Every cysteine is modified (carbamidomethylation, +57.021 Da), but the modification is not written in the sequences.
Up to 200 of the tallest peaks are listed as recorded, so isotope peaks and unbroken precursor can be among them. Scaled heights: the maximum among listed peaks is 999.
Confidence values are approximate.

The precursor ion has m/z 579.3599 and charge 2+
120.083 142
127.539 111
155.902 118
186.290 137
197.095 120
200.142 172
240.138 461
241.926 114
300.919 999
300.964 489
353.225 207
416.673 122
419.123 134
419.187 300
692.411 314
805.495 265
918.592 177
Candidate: AAPLLIERFK (45%) or anything else (55%)
Precursor neutral mass: 1156.705 Da
What each peak is: [(120.083, "Imm-F"), (240.138, "b3"), (353.225, "b4"), (692.411, "y5"), (805.495, "y6"), (918.592, "y7")]

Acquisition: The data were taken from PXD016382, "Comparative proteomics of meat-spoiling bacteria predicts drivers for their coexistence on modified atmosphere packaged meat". Recorded for this sample: material: bacterial cells; medium: meat simulation medium; time: exponential growth phase. The proteins underwent trypsin digestion. Instrument: Q Exactive HF-X (fragmentation by HCD).